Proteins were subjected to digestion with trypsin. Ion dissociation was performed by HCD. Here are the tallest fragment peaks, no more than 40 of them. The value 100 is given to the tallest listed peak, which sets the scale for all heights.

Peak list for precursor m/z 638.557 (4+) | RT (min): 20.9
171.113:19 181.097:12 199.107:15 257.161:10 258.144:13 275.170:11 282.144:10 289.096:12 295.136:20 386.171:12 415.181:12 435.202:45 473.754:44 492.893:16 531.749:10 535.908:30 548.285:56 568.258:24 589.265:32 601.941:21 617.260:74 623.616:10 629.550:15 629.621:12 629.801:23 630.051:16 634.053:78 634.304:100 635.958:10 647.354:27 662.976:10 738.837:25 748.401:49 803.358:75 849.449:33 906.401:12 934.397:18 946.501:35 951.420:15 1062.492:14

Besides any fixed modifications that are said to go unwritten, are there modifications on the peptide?
The answer is yes: carbamidomethylation on C3 and carbamidomethylation on C19.

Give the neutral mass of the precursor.
M = (m/z − 1.00728) × 4 = 2550.199 Da.

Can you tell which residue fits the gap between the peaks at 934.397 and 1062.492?
Taking the difference yields 128.095, in agreement with lysine (K), residue mass 128.095.

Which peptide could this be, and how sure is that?
YRC(+57.02)HPGYKPTTDEPTTVIC(+57.02)QK, probability 0.99

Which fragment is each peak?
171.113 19 internal PT-CO
181.097 12 internal PT-H2O
199.107 15 internal PT
257.161 10 y2-H2O
258.144 13 y2-NH3
275.170 11 y2
282.144 10 ?
289.096 12 internal C(+57.02)Q
295.136 20 ?
386.171 12 b6++
415.181 12 internal PTTD
435.202 45 y3
473.754 44 y8++
492.893 16 b12+++
531.749 10 b8++
535.908 30 b13+++
548.285 56 y4
568.258 24 b14+++
589.265 32 a4
601.941 21 b15+++
617.260 74 b4
623.616 10 ?
629.550 15 ?
629.621 12 ?
629.801 23 ?
630.051 16 ?
634.053 78 precursor-H2O++++
634.304 100 precursor-NH3++++
635.958 10 ?
647.354 27 y5
662.976 10 ?
738.837 25 b12++
748.401 49 y6
803.358 75 b13++
849.449 33 y7
906.401 12 a7
934.397 18 b7
946.501 35 y8
951.420 15 ?
1062.492 14 b8

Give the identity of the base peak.
It is precursor-NH3++++ at m/z 634.304: the whole peptide after loss of ammonia.

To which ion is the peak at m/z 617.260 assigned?
m/z 617.260 is b4: the first 4 residues (YRCH), charge 1+.

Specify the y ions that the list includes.
y2, y3, y4, y5, y6, y7 and y8.